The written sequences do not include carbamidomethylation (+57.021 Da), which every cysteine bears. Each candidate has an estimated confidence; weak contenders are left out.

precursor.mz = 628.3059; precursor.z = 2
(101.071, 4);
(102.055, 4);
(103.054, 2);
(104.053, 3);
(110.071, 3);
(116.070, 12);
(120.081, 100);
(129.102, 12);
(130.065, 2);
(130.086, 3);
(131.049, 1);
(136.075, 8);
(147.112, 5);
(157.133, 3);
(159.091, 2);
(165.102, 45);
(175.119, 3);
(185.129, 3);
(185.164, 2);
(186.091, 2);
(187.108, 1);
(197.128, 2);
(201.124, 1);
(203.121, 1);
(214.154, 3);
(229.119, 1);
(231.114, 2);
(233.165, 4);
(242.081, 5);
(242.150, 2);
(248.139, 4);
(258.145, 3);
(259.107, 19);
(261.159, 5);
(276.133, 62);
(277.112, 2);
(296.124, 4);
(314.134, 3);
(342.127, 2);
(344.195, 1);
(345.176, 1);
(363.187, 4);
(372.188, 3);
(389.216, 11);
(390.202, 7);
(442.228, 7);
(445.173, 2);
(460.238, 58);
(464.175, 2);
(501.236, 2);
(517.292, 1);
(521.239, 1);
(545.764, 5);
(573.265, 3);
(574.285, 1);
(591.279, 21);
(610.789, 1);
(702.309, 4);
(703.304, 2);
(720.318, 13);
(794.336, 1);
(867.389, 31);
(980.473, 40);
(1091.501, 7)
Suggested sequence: FQLFEMPSEK
How sure: firm, 99%
PTMs: none
Monoisotopic mass: 1254.5955 Da
Intensity explained: 71%
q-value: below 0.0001
Order taken from the database: F1-Q2, S8-E9
Peak labels: 101.071: imm. Q, 102.055: imm. E, 104.053: imm. M, 120.081: imm. F, 129.102: y1-H2O, 130.086: y1-NH3, 147.112: y1, 214.154: QL-CO internal, 233.165: LF-CO internal, 242.150: QL internal, 248.139: a2, 258.145: y2-H2O, 259.107: b2-NH3, 261.159: LF internal, 276.133: b2, 296.124: PSE-H2O internal, 314.134: PSE internal, 345.176: y3-H2O, 363.187: y3, 372.188: b3-NH3, 389.216: b3, 390.202: LFE internal, 442.228: y4-H2O, 445.173: EMPS internal, 460.238: y4, 521.239: LFEM internal, 545.764: y9-H2O 2+, 573.265: y5-H2O, 591.279: y5, 702.309: y6-H2O, 720.318: y6, 867.389: y7

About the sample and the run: The sample under study is from Bacillus atrophaeus ATCC 9372. The protease used was trypsin. Mass spectrometer used: Q Exactive HF.